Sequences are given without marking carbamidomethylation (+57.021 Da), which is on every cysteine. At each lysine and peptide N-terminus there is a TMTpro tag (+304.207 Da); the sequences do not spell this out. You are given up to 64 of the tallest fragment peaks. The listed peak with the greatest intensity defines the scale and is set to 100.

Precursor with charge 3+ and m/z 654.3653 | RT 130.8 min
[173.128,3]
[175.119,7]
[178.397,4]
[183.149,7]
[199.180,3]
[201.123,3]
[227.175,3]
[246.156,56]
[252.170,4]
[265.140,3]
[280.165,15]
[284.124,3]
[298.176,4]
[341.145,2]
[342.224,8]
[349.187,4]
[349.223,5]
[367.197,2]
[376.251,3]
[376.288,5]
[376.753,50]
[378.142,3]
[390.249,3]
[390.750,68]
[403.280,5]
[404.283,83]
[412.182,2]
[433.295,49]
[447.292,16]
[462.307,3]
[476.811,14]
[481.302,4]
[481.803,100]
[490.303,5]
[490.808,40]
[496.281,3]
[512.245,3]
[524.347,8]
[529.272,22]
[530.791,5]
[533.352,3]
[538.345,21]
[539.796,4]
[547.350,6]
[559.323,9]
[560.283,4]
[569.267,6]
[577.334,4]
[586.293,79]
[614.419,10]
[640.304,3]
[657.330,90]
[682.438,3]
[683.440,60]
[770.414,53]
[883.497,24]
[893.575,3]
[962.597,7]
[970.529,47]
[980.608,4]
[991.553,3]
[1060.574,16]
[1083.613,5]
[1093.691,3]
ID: VPLS[Phospho]PLSLLAGPADAR
Match confidence: 99%
Alternatives: none
Calculated mass: 1960.0719 Da
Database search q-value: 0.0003
Organism: Homo sapiens
Measured neutral mass: 1960.074 Da
Assignments: y1 (175.119) | y2 (246.156) | y5 (529.272) | y5^2 (265.140) | y6 (586.293) | y7 (657.330) | y8 (770.414) | y9 (883.497) | y10 (970.529) | y11 (1083.613) | b1 (404.283) | b3 (614.419) | b6 (991.553) | y5-17 (512.245) | y6-17 (569.267) | y7-17 (640.304) | b4-98 (683.440) | b6-98 (893.575) | b7-98 (980.608) | b7-18 (1060.574) | b8-98 (1093.691) | a1 (376.288) | int LS-28 (173.128) | int LL-28 (199.180) | int LS (201.123) | int LL (227.175) | int PLS-18 (280.165) | int PAD (284.124) | int PLS (298.176) | int GPAD (341.145) | int PLS[Phospho] (378.142) | int PLSLL (524.347)

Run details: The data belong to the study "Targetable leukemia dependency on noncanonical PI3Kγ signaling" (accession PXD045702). organism=Homo sapiens. Recorded for this sample: extract: phosphopeptide enrichment (Fe-NTA). The protease here was trypsin. Precursors were fragmented using HCD; instrument: Orbitrap Fusion Lumos.